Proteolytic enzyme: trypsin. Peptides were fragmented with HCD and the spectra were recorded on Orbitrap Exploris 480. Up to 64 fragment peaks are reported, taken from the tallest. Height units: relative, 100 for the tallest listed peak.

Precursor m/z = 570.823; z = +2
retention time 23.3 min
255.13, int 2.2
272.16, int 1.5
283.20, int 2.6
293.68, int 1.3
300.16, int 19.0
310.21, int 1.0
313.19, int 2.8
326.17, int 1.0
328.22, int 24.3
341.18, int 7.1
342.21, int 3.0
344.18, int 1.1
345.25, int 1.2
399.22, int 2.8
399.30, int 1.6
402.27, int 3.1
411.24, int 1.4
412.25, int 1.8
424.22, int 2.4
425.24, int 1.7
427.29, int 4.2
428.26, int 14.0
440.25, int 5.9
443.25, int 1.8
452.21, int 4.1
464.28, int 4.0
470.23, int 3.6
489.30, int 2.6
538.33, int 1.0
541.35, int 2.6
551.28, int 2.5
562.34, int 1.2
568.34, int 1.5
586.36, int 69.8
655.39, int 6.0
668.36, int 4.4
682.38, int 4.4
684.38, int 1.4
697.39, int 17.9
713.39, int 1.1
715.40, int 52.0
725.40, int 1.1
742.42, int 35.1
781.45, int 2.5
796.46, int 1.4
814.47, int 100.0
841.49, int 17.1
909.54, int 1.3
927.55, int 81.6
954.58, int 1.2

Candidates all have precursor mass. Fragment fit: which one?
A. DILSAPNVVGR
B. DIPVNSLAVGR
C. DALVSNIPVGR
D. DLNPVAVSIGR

The answer is C. Matched b and y ions per candidate: 1 for A, 2 for B, 7 for C and 0 for D.

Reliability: confident, 99%
Ion assignments:
y7	742.42
b3	300.16
y8	841.49
y4	428.26
y6	655.39
b4	399.22
a3	272.16
y4-NH3	411.24
y9	954.58
y7-NH3	725.40
Probably mixed in: TLIVEPSGVVK, charge 2, m/z 571.35; its peaks: b3 328.22, y3 345.25, y4 402.27, b4 427.29, y5 489.30, y6 586.36, y7 715.40, y8 814.47, y9 927.55